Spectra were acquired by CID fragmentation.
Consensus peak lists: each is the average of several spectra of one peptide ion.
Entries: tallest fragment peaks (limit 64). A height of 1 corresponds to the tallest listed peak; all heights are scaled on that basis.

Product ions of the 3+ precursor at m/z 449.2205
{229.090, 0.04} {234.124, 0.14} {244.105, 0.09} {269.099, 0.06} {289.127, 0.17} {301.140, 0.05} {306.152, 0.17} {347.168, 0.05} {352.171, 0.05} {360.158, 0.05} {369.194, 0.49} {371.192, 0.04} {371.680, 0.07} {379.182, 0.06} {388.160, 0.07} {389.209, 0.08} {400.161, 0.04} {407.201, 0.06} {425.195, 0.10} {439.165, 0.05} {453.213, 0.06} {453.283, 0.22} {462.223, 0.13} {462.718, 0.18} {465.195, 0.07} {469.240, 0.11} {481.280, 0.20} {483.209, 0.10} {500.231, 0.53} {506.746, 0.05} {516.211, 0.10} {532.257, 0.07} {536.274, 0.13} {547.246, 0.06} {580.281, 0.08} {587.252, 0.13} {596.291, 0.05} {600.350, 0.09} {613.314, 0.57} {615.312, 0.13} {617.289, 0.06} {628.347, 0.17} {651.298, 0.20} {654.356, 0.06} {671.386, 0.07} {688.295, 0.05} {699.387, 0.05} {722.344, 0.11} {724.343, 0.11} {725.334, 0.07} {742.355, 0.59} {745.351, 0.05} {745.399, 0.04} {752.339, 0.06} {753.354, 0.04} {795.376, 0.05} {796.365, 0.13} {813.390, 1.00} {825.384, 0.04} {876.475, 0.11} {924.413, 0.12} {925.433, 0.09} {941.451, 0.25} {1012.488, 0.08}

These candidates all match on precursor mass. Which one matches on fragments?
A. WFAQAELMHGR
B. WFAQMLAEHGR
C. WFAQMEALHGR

Option: A; peptide: WFAQAELMHGR.

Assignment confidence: 99%
Ion assignments:
- 269.099: MH internal
- 306.152: a2+
- 347.168: FAQ internal
- 352.171: y3-NH3+
- 369.194: y3+
- 371.680: y6++
- 407.201: y7++
- 462.223: y8-H2O++
- 462.718: y8-NH3++
- 483.209: y4-NH3+
- 500.231: y4+
- 506.746: y9++
- 516.211: b4-NH3+
- 580.281: y10++
- 587.252: b5-NH3+
- 596.291: y5-NH3+
- 613.314: y5+
- 724.343: y6-H2O+
- 725.334: y6-NH3+
- 742.355: y6+
- 795.376: y7-H2O+
- 796.365: y7-NH3+
- 813.390: y7+
- 924.413: y8-NH3+
- 941.451: y8+
- 1012.488: y9+